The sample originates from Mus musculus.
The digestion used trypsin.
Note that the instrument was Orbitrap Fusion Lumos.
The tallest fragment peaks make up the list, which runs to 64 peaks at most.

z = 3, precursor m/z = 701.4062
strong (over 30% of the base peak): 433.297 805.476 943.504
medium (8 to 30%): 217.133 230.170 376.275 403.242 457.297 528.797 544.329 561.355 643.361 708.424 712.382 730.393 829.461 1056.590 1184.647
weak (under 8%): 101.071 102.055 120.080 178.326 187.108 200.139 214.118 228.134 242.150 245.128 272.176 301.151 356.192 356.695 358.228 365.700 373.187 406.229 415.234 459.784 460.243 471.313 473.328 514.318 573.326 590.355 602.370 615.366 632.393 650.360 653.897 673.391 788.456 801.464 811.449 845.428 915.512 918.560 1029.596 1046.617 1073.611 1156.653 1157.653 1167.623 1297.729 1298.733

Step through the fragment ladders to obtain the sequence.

At charge 3+, a precursor m/z of 701.4062 gives a neutral mass of 2101.197 Da.

y fragments, read from the C-terminus, starting with one water and one proton (19.018):
y1 376.275: +357.257 = K(+229.16)
y2 433.297: +57.022 = G
y3 561.355: +128.058 = Q
y4 708.424: +147.069 = F
y5 805.476: +97.052 = P
y6 918.560: +113.084 = L/I
y7 1046.617: +128.057 = Q
Whole peptide (MH+) minus the last y ion: 1055.59 = an unassigned stretch

b-ion series, N-terminus onward, starting at 1.007 (a proton):
b1 358.228: +357.221 = Q with the terminal +229.16
b2 457.297: +99.069 = V
b3 514.318: +57.021 = G
b4 643.361: +129.043 = E
b5 730.393: +87.032 = S
b6 829.461: +99.068 = V
b7 943.504: +114.043 = N
b8 1056.590: +113.086 = L/I
b9 1184.647: +128.057 = Q
b10 1297.729: +113.082 = L/I

Peptide: [TMT6plex]-QVGESVNLQIPFQGK[TMT6plex] | calculated mass: 2101.194 Da. Caveat: nothing in these steps tells L from I.

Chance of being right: 0.99
Matched peaks: y5 = 805.476, b7 = 943.504, y2 = 433.297, y3 = 561.355, b5 = 730.393, b9 = 1184.647, b6 = 829.461, tag ion = 230.170, b4 = 643.361, y1 = 376.275, int(PF-CO) = 217.133, y4 = 708.424, y5^2+ = 403.242, b8 = 1056.590, b5-H2O = 712.382, b2 = 457.297, y3-NH3 = 544.329, int(PF) = 245.128, b10 isotope = 1298.733, y6 = 918.560, b1 = 358.228, immonium F = 120.080, b6-H2O = 811.449, b10 = 1297.729, immonium Q = 101.071, int(LQ) = 242.150, int(NL-CO) = 200.139, int(NL) = 228.134, int(PFQ) = 373.187, b3 = 514.318, a7 = 915.512, a6 = 801.464, immonium E = 102.055, int(VN) = 214.118, b9-NH3 = 1167.623, int(SVN) = 301.151, y7-NH3 = 1029.596, a9 = 1156.653, int(SV) = 187.108, a4 = 615.366, y5-NH3 = 788.456, int(NLQ) = 356.192, y6^2+ = 459.784, y7 = 1046.617